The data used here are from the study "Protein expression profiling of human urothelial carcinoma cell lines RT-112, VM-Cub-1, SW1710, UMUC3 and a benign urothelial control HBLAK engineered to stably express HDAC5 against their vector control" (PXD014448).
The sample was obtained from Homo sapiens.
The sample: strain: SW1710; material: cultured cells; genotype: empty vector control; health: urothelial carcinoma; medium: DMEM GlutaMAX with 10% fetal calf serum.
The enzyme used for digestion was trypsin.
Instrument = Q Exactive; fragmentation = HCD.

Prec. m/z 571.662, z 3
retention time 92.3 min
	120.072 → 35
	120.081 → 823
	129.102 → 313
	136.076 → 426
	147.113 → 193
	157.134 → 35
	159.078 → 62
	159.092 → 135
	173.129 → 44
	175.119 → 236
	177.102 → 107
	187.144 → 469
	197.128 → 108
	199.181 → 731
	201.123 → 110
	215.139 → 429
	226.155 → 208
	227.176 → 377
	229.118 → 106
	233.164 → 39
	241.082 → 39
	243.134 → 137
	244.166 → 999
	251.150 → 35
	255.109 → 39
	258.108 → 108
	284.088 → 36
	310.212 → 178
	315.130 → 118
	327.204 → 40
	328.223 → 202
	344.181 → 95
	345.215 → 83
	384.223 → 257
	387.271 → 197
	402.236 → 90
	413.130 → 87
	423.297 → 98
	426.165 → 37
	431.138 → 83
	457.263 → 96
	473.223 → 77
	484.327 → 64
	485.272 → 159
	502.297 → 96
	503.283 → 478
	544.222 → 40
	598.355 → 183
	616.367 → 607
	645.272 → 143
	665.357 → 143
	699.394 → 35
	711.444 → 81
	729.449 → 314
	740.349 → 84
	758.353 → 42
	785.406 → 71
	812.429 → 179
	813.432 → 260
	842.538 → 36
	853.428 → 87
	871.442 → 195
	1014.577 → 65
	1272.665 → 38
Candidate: IITLEEGDIILTGTPK, 0.99
Elemental formula: C77H133N17O26; Backbone bonds with an ion: 12 of 15; Protein's organism: Homo sapiens; Neutral mass: 1711.964 Da; Stretches of unproven order: G7-D8
Ions assigned:
244.166 → y2
199.181 → a2
616.367 → y6
503.283 → y5
187.144 → int IT-CO
215.139 → int IT
227.176 → b2
729.449 → y7
129.102 → y1-H2O
384.223 → y4-H2O
226.155 → y2-H2O
328.223 → b3
871.442 → b8
147.113 → y1
598.355 → y6-H2O
310.212 → b3-H2O
485.272 → y5-H2O
243.134 → int LE
201.123 → int DI-CO
197.128 → int IT-H2O
229.118 → int DI
423.297 → b4-H2O
457.263 → int ITLE
344.181 → int TLE
402.236 → y4
853.428 → b8-H2O
345.215 → y3
431.138 → int EEGD
711.444 → y7-H2O
473.223 → int TLEE
1014.577 → y10
159.078 → int TG
327.204 → y3-H2O
1272.665 → y12
842.538 → y8
699.394 → b6